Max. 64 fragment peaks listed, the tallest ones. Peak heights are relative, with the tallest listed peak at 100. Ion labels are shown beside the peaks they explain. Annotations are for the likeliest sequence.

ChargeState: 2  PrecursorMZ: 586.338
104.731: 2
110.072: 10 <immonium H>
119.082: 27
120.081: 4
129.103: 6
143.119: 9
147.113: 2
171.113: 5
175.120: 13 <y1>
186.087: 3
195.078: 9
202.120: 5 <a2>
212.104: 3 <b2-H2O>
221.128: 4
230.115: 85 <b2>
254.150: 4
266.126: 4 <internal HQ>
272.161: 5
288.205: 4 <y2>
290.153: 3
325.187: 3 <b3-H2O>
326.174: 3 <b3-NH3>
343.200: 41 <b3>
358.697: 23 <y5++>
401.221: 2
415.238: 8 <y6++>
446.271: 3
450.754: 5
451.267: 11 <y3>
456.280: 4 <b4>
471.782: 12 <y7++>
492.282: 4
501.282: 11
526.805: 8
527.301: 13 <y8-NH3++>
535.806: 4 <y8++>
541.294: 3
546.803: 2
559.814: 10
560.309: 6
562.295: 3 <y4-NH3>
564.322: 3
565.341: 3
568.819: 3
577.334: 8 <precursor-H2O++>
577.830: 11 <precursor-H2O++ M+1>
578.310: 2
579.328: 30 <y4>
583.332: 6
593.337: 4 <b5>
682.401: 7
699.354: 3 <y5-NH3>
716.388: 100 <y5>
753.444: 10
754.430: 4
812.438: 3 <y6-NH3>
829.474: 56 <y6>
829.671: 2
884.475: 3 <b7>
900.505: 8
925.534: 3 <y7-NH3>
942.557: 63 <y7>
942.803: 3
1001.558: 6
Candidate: TQLIHQYLR [99%]
Molecular formula: C53H86N16O14
Share of listed intensity explained: 73%
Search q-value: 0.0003
Source protein: 2-oxoacid:ferredoxin oxidoreductase subunit beta (C3Y92_08660, A0A4V0YQS2)
Order not fixed by the main ion series: none

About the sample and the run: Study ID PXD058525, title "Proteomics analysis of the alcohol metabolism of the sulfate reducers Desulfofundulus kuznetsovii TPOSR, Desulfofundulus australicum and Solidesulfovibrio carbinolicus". The sample: material: cells; genotype: wild type; treatment: electron donor: methanol; dose: 20 mM; medium: sulfate basal medium with cobalt and vitamin B12; time: mid-exponential phase. Protein digestion was performed with trypsin. Recorded with HCD fragmentation (instrument: Orbitrap Exploris 480).